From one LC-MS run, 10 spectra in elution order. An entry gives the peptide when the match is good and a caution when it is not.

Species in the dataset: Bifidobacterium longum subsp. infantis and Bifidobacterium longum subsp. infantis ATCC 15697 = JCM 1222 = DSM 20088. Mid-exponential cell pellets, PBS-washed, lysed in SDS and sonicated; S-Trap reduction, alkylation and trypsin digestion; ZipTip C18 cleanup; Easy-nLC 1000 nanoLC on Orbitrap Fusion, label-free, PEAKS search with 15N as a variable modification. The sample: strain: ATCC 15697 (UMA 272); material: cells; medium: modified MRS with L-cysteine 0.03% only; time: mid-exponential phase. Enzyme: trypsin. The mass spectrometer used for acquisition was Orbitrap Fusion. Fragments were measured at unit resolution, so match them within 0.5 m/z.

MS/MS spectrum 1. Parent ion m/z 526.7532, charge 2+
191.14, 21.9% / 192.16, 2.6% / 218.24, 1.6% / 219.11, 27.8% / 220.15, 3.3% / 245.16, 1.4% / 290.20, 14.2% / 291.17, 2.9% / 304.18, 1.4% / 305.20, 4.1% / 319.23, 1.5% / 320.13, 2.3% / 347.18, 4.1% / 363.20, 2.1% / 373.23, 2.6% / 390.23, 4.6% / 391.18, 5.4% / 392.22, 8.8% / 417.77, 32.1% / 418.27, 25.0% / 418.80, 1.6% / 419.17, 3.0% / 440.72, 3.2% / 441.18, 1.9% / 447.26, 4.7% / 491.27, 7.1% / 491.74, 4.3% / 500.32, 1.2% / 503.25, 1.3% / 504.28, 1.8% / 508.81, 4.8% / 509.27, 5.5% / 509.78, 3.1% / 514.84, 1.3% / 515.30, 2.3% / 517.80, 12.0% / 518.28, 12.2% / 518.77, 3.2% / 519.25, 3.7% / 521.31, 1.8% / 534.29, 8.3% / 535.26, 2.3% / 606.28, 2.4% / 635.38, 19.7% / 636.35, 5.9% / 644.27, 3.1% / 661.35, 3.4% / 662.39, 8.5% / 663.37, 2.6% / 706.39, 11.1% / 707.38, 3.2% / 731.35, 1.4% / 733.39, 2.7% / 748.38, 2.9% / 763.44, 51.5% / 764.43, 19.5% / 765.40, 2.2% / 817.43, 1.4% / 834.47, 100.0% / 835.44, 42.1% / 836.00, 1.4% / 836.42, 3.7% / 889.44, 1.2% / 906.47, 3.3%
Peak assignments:
834.47 y9
763.44 y8
417.77 y9^2
219.11 b2
418.27 b5
191.14 a2
635.38 y6
764.43 y8 iso1
290.20 b3
517.80 parent-H2O^2
706.39 y7
392.22 y4
491.27 y10^2
636.35 y6 iso1
390.23 a5
305.20 y3
347.18 b4
661.35 b7
906.47 b10
707.38 y7 iso1
644.27 b7-NH3
748.38 b8
515.30 b6-NH3
218.24 y2
Shortlist:
  AFAGANESSAK (0.99)
Calculated mass: 1051.4934 Da; Explained intensity: 70%; Bonds covered: 9 of 10; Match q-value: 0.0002; Source protein: NLPA lipoprotein (Blon_1721, B7GSW7); Order not fixed by the main ion series: N6-E7

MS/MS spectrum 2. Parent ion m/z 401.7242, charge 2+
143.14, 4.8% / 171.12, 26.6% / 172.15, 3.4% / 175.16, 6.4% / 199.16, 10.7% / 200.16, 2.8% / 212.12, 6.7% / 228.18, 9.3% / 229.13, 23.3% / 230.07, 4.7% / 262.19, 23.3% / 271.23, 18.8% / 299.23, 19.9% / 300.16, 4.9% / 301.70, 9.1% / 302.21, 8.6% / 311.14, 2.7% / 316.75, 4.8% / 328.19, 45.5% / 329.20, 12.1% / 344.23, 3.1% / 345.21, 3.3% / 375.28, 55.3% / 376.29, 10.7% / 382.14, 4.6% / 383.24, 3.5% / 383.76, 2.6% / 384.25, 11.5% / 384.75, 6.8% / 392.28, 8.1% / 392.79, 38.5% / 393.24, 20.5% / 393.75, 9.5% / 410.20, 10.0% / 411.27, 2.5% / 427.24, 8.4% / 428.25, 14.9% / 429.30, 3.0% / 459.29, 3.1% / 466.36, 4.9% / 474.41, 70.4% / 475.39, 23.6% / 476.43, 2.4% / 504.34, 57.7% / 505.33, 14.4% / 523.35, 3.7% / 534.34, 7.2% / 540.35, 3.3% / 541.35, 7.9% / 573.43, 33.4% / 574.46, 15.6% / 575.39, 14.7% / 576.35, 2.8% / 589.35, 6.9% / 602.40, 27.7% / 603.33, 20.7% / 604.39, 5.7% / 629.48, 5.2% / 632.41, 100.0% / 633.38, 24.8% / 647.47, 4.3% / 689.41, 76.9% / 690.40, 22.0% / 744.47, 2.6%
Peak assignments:
632.41 y6
689.41 y7
504.34 y4
375.28 y3
392.79 parent-H2O^2
171.12 b2
633.38 y6 iso1
262.19 y2
690.40 y7 iso1
299.23 b4
271.23 a4
428.25 b5
575.39 y5
505.33 y4 iso1
376.29 y3 iso1
410.20 b5-H2O
228.18 b3
541.35 b6
175.16 y1
316.75 y6^2
143.14 a2
523.35 b6-H2O
345.21 y7^2
429.30 b5 iso1
576.35 y5 iso1
411.27 b5-H2O iso1
Shortlist:
  LGGAEISR (0.99)
Calculated mass: 801.4345 Da; Explained intensity: 56%; Bonds covered: 7 of 7; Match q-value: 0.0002; Order not fixed by the main ion series: none

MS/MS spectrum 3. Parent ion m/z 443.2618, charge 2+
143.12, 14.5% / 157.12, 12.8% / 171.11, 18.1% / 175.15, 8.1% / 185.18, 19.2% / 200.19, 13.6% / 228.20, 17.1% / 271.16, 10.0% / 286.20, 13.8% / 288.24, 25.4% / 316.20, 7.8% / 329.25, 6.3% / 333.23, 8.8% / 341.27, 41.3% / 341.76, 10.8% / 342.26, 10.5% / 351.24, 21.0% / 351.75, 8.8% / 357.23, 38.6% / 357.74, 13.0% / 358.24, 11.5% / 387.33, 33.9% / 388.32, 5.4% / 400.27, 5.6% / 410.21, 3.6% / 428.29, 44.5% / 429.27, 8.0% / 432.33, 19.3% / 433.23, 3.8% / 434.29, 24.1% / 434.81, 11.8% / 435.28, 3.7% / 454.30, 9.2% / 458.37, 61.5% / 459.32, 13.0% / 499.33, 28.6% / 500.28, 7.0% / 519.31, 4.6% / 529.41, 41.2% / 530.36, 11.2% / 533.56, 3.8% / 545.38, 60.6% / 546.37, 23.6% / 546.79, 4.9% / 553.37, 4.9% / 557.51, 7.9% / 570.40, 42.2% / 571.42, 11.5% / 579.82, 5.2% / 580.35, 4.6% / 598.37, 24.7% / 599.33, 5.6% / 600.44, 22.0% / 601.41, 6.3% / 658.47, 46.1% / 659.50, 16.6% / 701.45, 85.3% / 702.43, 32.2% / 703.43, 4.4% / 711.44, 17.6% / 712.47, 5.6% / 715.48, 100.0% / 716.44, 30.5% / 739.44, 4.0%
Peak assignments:
715.48 y7
458.37 y4
428.29 b5
529.41 y5
357.23 b4
387.33 y3
716.44 y7 iso1
499.33 b6
288.24 y2
598.37 b7
434.29 parent-H2O^2
600.44 y6
171.11 b2
711.44 b8
143.12 a2
286.20 b3
459.32 y4 iso1
157.12 y1-H2O
530.36 y5 iso1
175.15 y1
429.27 b5 iso1
500.28 b6 iso1
329.25 a4
601.41 y6 iso1
400.27 a5
712.47 b8 iso1
599.33 b7 iso1
388.32 y3 iso1
580.35 b7-H2O
410.21 b5-H2O
Shortlist:
  GIDAAAVLR (0.99)
Calculated mass: 884.5080 Da; Explained intensity: 52%; Bonds covered: 7 of 8; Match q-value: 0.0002; Source protein: formate--tetrahydrofolate ligase (Blon_0181, B7GT87); Order not fixed by the main ion series: G1-I2

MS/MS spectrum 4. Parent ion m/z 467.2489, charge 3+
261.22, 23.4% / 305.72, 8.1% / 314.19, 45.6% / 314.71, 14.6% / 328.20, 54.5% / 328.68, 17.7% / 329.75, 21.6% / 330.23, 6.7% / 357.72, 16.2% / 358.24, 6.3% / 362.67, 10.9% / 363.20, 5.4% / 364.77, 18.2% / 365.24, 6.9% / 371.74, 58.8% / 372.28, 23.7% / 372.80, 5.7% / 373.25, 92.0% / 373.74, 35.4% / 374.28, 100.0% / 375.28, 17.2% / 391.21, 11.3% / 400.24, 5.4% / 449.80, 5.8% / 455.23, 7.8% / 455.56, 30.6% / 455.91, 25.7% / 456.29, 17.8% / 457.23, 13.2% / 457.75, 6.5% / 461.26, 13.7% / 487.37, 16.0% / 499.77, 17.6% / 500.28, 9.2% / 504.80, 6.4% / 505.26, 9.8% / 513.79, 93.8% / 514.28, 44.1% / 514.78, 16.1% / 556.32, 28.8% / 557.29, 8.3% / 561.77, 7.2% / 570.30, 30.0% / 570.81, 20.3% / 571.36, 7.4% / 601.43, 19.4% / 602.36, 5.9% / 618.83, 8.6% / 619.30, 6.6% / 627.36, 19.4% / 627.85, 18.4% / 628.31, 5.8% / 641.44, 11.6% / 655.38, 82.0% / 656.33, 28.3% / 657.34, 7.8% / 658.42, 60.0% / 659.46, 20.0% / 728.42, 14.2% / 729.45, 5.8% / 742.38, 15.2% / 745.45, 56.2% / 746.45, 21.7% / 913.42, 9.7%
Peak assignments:
374.28 y3
513.79 b10^2
373.25 y7^2
655.38 b6
658.42 y6
371.74 b7^2
745.45 y7
328.20 b6^2
570.30 b11^2
556.32 b5
656.33 b6 iso1
261.22 y2
746.45 y7 iso1
329.75 y6^2
659.46 y6 iso1
627.36 b12^2
601.43 y5
375.28 y3 iso1
487.37 y4
742.38 b7
728.42 y7-NH3
461.26 parent-H2O^3
641.44 y6-NH3
391.21 b8-H2O^2
362.67 b7-H2O^2
913.42 b9
557.29 b5 iso1
504.80 b10-H2O^2
602.36 y5 iso1
729.45 y7-NH3 iso1
400.24 b8^2
Shortlist:
  GHVFDVSGNILNK (0.99)
Calculated mass: 1398.7256 Da; Explained intensity: 66%; Bonds covered: 8 of 12; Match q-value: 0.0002; Source protein: ATP synthase subunit beta (atpD, B7GTZ3); Order not fixed by the main ion series: G1-D5

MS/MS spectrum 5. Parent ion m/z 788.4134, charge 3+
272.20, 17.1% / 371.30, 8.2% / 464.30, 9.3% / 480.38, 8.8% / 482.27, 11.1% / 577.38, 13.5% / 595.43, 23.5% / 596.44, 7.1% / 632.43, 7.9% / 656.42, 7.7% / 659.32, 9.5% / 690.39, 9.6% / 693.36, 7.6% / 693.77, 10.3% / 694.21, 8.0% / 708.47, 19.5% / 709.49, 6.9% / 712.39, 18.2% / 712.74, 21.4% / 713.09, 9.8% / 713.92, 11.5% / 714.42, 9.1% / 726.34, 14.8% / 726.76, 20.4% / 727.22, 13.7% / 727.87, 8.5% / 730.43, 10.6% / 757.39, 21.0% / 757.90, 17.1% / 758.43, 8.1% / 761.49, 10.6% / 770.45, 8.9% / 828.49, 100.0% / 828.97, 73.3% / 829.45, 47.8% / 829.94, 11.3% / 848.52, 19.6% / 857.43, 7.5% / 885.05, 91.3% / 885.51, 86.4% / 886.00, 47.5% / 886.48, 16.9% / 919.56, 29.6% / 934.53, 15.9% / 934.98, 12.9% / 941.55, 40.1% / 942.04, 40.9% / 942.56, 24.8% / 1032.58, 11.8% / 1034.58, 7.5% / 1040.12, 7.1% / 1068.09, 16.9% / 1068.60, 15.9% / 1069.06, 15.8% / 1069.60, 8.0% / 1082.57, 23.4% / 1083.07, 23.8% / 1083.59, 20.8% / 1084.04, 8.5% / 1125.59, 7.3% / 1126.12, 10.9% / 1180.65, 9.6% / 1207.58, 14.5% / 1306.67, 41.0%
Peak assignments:
828.49 y15^2
885.05 y16^2
941.55 y17^2
919.56 b18^2 or b10-H2O
595.43 b6
712.74 y20^3
757.39 y13^2
708.47 b7
1068.09 y20^2
577.38 b6-H2O
482.27 b5
761.49 b8-H2O
1180.65 y10
690.39 b7-H2O
464.30 b5-H2O
656.42 y11^2
693.36 y19^3
857.43 y7
1034.58 b11-H2O
1125.59 y21^2
596.44 b6 iso1
709.49 b7 iso1
Shortlist:
  IDGPVLIAASDMPLLDSETLHR (0.50)
  LDGPVLIAASDMPLLDSETLHR (0.50)

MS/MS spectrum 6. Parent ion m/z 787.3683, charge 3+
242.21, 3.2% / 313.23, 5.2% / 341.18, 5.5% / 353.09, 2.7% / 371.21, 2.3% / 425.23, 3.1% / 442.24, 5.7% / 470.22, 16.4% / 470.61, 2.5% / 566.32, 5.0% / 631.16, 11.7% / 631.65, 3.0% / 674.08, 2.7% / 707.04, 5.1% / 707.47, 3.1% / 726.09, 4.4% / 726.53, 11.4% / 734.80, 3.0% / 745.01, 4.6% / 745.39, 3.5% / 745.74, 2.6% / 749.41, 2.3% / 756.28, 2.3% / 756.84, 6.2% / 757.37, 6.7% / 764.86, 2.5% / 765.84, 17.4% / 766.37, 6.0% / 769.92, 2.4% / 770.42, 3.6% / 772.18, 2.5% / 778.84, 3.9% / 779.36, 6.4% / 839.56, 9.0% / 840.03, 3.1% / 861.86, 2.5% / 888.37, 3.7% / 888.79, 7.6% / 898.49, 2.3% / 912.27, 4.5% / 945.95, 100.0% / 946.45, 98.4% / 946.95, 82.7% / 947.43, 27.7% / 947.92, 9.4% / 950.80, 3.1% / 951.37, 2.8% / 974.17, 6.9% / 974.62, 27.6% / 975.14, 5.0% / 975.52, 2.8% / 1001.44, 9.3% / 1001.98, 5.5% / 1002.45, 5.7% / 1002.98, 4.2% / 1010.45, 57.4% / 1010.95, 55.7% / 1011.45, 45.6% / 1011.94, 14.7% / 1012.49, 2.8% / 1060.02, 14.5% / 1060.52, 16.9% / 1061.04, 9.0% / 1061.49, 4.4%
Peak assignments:
945.95 y17^2
1010.45 y18^2
974.62 y9
470.22 b5
1060.02 y19^2
631.16 y17^3
1001.44 y18-H2O^2
341.18 b4
242.21 b3
861.86 y15^2
Shortlist:
  AGLVEPAC[+45.9877]PAFFHPGSWIGSDR (0.90)
Source protein: Phosphoenolpyruvate carboxylase (Blon_0059, B7GSL1)

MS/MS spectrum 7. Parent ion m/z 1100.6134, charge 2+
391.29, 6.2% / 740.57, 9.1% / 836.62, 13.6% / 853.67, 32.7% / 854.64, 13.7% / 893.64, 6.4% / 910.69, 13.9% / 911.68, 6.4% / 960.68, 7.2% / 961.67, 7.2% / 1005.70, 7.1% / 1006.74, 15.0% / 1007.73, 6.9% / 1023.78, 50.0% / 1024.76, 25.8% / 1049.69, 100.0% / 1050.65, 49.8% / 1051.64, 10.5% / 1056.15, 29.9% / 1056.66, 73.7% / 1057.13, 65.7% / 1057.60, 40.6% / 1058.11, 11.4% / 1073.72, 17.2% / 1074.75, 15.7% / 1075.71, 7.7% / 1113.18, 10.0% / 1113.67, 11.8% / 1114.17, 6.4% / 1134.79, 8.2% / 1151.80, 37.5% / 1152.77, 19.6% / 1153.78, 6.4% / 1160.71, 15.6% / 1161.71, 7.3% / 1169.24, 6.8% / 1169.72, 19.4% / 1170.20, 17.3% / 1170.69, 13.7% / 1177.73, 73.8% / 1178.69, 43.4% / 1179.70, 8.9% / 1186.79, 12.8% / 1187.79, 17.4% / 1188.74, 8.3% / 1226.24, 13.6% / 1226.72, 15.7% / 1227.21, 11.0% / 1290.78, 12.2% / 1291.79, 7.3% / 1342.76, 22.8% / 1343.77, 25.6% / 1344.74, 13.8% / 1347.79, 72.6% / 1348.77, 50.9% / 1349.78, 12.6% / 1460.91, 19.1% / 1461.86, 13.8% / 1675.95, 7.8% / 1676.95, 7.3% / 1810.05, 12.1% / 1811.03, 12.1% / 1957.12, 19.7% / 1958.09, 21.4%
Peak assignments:
1049.69 y9
1177.73 y10
1347.79 y12
1348.77 y12 iso1
1023.78 b10
1050.65 y9 iso1
1178.69 y10 iso1
1151.80 b11
853.67 b8
1024.76 b10 iso1
1958.09 b18 iso1
1957.12 b18
1152.77 b11 iso1
1460.91 y13
1160.71 y10-NH3
1006.74 b10-NH3
910.69 b9
1461.86 y13 iso1
854.64 b8 iso1
836.62 b8-NH3
1290.78 y11
1811.03 b17 iso1
1810.05 b17
740.57 b7
1134.79 b11-NH3
1675.95 y15
1291.79 y11 iso1
1161.71 y10-NH3 iso1
1676.95 y15 iso1
1005.70 b10-H2O
1007.73 b10-NH3 iso1
893.64 b9-NH3
911.68 b9 iso1
391.29 y3
Shortlist:
  NLALLSQIGIQPQQSAFFPK (0.90)
Calculated mass: 2199.2052 Da; Explained intensity: 60%; Bonds covered: 8 of 19; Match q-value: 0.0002; Source protein: ABC transporter related (Blon_0862, B7GQ82); Order not fixed by the main ion series: N1-L5, S6-Q7, P12-F17, P19-K20

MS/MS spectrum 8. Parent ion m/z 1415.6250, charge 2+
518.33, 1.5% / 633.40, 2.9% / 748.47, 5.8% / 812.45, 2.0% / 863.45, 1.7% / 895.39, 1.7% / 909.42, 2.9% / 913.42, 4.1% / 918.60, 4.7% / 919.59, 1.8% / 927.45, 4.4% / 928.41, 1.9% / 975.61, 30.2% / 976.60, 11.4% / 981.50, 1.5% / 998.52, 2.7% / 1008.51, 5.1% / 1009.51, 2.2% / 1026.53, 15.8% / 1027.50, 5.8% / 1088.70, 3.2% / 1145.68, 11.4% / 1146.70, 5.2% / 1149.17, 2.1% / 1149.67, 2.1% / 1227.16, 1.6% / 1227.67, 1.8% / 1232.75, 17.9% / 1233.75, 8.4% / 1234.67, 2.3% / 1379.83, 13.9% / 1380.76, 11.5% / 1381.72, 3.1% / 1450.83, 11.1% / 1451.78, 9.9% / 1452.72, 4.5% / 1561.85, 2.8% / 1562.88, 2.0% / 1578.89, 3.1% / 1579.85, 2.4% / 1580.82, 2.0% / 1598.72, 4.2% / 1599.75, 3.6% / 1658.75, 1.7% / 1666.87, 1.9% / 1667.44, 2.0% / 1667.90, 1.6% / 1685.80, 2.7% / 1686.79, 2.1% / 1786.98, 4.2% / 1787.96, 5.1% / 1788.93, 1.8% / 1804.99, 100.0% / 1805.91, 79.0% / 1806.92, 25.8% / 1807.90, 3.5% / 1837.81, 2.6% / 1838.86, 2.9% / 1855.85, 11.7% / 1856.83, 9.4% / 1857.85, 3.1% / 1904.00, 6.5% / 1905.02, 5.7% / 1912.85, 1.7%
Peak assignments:
1804.99 y17
1805.91 y17 iso1
975.61 y9
1232.75 y12
1026.53 b9
1379.83 y13
1855.85 b17
976.60 y9 iso1
1145.68 y11
1450.83 y14
1856.83 b17 iso1
1233.75 y12 iso1
1904.00 y18
1027.50 b9 iso1
748.47 y6
1905.02 y18 iso1
1146.70 y11 iso1
1008.51 b9-H2O
1787.96 y17-NH3
918.60 y8
927.45 b8
1598.72 b14
1786.98 y17-H2O
1599.75 b14 iso1
1088.70 y10
1578.89 y15
909.42 b8-H2O
633.40 y5
1561.85 y15-NH3
1685.80 b15
998.52 a9
1837.81 b17-H2O
1579.85 y15 iso1
1149.17 y21^2
1686.79 b15 iso1
1562.88 y15-NH3 iso1
812.45 b7
928.41 b8 iso1
1788.93 y17-NH3 iso1
919.59 y8 iso1
1912.85 b18
518.33 y4
Shortlist:
  IC[+45.9877]DGVYDDVPEQAFSGIGGIDDLEEK (0.90)
Source protein: ATP synthase subunit beta (atpD, B7GTZ3)

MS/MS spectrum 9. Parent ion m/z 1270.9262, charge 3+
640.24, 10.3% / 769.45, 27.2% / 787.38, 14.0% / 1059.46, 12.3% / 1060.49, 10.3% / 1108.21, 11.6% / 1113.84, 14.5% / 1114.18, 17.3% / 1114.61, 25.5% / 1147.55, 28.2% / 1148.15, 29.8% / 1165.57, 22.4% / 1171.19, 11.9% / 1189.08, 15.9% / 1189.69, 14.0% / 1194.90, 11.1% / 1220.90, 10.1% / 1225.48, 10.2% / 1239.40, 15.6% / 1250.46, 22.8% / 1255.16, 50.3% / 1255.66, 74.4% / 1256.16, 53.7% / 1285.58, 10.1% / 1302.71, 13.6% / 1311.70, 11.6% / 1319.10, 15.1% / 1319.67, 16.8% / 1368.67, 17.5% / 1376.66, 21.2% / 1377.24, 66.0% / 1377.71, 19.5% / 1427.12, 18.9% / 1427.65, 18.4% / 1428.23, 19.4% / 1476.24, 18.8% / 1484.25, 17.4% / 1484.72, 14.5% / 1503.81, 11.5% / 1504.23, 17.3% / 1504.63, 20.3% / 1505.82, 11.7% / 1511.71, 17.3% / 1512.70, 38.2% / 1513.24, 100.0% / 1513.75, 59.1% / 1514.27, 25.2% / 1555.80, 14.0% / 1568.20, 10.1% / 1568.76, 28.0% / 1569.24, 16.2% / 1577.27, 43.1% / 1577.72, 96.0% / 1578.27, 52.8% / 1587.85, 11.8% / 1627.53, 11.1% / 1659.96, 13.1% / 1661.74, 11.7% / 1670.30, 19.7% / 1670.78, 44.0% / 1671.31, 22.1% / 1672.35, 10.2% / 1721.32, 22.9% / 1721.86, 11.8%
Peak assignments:
1577.72 y29^2
1255.16 y23^2
1512.70 y13
1376.66 y25^2
1670.30 y30^2
1427.12 y26^2
1484.25 y27^2
1114.18 y30^3
1319.10 y24^2
787.38 b7
1555.80 b15
1302.71 b12
1059.46 b10
640.24 b6-H2O
1060.49 b10 iso1
1285.58 b12-NH3
Shortlist:
  DIAATWEGNTDQPGVEIAETISDTLMDAYMKPAEK (0.90)
Calculated mass: 3809.7652 Da; Explained intensity: 24%; Bonds covered: 10 of 34; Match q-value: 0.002; Source protein: ATP synthase gamma chain (atpG, B7GTZ2); Order not fixed by the main ion series: D1-T5, P13-V15, E16-S22, D23-K35

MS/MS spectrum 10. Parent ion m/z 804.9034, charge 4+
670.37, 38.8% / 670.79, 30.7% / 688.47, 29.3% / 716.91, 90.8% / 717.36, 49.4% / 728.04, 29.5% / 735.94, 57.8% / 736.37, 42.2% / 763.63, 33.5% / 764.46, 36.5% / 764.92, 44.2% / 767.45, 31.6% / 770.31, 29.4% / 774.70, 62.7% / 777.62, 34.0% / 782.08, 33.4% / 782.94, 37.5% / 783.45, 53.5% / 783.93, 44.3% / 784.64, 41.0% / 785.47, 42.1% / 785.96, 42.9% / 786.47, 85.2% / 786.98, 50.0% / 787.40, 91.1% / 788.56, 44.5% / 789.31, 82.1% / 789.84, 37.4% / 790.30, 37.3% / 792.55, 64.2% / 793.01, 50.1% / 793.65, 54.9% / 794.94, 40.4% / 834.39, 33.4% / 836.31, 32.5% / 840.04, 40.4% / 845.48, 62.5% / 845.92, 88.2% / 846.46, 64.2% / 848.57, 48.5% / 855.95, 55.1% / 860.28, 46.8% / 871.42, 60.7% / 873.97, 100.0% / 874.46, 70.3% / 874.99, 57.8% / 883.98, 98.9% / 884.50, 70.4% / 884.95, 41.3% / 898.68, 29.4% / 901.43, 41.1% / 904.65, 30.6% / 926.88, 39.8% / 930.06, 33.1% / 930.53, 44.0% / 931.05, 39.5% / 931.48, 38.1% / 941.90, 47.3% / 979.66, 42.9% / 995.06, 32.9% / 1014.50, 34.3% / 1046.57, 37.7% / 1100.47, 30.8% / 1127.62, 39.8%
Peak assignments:
873.97 y17^2
845.48 y16^2
793.01 b16^2
930.53 y18^2
901.43 b9
1127.62 b11
764.46 b15^2
1014.50 b10
995.06 y19^2
688.47 y12^2 or y6-H2O
Shortlist:
  AQASDDVDVIITEIGGTVGDIESQPFLEAAR (0.90)
Calculated mass: 3215.5834 Da; Explained intensity: 15%; Bonds covered: 8 of 30; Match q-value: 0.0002; Source protein: CTP synthase (pyrG, Q8G5X7); Order not fixed by the main ion series: A1-V9, T17-R31